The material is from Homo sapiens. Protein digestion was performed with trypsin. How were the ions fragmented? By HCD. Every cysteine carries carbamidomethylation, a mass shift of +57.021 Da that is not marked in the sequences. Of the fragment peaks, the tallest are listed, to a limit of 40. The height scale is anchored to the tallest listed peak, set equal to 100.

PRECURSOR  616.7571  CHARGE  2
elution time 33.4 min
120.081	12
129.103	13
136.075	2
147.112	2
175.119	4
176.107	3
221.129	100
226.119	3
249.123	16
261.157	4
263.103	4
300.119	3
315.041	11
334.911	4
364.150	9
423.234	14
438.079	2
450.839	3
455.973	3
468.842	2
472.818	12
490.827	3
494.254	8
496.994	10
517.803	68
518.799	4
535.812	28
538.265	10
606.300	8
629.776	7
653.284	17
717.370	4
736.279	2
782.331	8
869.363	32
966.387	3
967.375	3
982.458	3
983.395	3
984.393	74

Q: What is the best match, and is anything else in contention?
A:
1) TFDSEN(deam)DTFR, very strong

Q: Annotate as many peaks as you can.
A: 175.119 = y1 | 423.234 = y3 | 538.265 = y4 | 653.284 = y5 | 782.331 = y6 | 869.363 = y7 | 984.393 = y8 | 249.123 = b2 | 364.150 = b3 | 966.387 = y8-18 | 967.375 = y8-17 | 221.129 = a2 | 263.103 = internal FD | 120.081 = imm(F)

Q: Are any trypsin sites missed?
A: Zero.

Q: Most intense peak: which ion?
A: What appears at m/z 221.129 is a2, namely the first 2 residues (TF), charge 1+, minus CO.